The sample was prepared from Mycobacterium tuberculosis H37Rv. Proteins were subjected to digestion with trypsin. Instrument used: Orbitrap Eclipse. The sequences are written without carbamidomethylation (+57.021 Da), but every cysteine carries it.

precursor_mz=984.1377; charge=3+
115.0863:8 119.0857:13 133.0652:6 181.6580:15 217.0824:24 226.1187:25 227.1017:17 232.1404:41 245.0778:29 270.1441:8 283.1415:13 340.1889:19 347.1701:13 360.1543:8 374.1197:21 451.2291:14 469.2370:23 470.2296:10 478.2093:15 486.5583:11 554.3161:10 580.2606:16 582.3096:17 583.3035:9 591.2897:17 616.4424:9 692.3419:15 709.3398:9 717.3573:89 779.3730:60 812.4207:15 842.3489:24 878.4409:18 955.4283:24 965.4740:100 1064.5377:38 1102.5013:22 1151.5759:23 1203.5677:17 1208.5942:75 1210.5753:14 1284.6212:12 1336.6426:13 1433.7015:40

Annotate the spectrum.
{"965.4740": "y9", "717.3573": "y14^2", "1208.5942": "y12", "779.3730": "y7", "232.1404": "y2", "1433.7015": "y14", "1064.5377": "y10", "245.0778": "b2", "226.1187": "int. PQ", "955.4283": "b8", "842.3489": "b7", "217.0824": "a2", "1151.5759": "y11", "1102.5013": "b9", "374.1197": "b3", "340.1889": "int. PEL", "878.4409": "y8", "227.1017": "int. EP", "591.2897": "y5", "692.3419": "y6", "478.2093": "y4", "347.1701": "y3", "1336.6426": "y13", "283.1415": "int. PQG"}

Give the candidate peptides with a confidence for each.
DEEPELELFTVTNPQGSVSVSTLMDGR (99%)

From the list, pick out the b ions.
b2, b3, b7, b8 and b9.

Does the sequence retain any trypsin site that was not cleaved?
No.

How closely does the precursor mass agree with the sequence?
The mass error is 0.0 ppm, as the calculated m/z is 984.1377.

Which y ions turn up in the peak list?
y2, y3, y4, y5, y6, y7, y8, y9, y10, y11, y12, y13 and y14.